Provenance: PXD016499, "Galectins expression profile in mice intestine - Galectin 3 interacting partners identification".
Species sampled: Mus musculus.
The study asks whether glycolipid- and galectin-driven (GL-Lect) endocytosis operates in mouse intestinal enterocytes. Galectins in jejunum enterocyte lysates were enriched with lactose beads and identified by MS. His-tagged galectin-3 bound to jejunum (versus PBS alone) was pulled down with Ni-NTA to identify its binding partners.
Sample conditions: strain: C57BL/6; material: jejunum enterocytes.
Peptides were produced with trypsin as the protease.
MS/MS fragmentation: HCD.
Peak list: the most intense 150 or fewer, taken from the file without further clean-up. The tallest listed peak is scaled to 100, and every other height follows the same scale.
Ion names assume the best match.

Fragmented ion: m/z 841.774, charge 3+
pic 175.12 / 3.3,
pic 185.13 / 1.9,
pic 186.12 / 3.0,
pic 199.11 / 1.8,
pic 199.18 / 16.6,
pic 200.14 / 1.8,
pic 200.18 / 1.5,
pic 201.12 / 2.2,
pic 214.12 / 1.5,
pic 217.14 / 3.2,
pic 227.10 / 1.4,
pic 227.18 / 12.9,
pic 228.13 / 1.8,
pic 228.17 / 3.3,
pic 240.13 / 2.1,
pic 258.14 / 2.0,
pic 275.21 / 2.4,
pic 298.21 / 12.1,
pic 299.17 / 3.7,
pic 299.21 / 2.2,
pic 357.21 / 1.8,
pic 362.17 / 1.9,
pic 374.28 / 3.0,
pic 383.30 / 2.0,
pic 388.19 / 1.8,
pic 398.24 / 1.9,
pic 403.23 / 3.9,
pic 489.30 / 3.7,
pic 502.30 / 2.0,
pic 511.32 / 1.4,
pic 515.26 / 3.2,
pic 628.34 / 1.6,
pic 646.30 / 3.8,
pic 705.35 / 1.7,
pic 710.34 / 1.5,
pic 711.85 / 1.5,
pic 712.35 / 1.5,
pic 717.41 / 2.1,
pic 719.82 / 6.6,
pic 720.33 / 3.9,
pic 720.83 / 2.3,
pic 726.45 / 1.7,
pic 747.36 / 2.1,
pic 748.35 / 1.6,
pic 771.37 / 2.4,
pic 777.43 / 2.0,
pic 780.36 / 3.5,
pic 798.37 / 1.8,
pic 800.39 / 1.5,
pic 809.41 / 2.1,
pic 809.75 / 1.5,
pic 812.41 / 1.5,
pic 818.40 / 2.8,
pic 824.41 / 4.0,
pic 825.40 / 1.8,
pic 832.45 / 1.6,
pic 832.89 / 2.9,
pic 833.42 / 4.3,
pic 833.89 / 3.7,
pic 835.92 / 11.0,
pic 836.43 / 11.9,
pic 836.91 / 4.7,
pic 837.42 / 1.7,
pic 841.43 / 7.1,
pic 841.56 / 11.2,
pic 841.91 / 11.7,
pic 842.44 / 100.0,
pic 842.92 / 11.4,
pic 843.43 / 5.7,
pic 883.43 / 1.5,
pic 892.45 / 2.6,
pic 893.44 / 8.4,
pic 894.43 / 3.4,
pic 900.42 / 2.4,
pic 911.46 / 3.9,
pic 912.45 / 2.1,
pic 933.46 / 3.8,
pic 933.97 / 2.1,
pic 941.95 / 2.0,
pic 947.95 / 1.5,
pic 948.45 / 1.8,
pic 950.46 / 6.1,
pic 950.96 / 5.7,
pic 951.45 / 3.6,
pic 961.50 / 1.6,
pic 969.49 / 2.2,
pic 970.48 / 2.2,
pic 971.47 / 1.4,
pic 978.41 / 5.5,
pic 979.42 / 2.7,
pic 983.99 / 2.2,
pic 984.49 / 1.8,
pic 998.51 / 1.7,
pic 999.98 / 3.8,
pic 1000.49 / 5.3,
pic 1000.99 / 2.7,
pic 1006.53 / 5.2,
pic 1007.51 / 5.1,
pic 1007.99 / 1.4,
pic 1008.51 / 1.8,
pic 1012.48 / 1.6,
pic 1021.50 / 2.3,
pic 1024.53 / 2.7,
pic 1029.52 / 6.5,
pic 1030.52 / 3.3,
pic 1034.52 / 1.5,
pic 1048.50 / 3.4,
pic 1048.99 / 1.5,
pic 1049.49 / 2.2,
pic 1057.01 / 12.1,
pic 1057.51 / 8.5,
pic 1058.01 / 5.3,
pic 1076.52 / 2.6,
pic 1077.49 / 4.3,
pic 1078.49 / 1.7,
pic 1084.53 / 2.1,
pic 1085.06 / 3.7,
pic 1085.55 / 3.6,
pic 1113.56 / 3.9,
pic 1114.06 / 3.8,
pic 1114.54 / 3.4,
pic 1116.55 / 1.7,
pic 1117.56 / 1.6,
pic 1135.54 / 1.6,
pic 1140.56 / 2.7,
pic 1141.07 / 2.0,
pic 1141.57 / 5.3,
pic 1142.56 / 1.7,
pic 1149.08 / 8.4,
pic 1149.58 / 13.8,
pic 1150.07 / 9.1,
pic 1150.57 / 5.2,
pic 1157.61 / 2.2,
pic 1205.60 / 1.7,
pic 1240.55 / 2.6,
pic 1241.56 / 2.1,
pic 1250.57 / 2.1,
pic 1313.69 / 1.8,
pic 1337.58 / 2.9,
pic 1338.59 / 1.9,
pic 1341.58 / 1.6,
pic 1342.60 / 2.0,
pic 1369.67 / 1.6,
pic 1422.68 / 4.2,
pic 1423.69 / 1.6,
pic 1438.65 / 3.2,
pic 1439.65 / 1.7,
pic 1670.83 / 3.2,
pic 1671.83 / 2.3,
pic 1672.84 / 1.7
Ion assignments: [(275.21, "y2"), (374.28, "y3"), (489.30, "y4"), (717.41, "y6"), (832.45, "y7"), (969.49, "y8"), (1116.55, "y9"), (1670.83, "y14"), (835.92, "y14++"), (893.44, "y15++"), (950.46, "y16++"), (999.98, "y17++"), (1057.01, "y18++"), (1113.56, "y19++"), (1149.08, "y20++"), (1205.60, "y21++"), (227.18, "b2"), (298.21, "b3"), (941.95, "y16-NH3++"), (1048.50, "y18-NH3++"), (1140.56, "y20-NH3++"), (199.18, "a2"), (299.17, "internal-AIN"), (398.24, "internal-AINV"), (200.18, "a2 iso1"), (299.21, "b3 iso1"), (836.43, "y14++ iso1"), (950.96, "y16++ iso1"), (951.45, "y16++ iso2"), (1000.49, "y17++ iso1"), (1000.99, "y17++ iso2"), (1057.51, "y18++ iso1"), (1058.01, "y18++ iso2"), (1114.06, "y19++ iso1"), (1117.56, "y9 iso1"), (1141.07, "y20-NH3++ iso1"), (1141.57, "y20-NH3++ iso2"), (1149.58, "y20++ iso1"), (1671.83, "y14 iso1"), (1672.84, "y14 iso2")]
Call: IIAINVNDPEAEKFHDIDDVKK [99%]
Theoretical neutral mass: 2522.3017 Da; Matched intensity: 33%; Bonds covered: 15 of 21; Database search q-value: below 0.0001; Order not shown by the fragments: P9-K13, I17-D18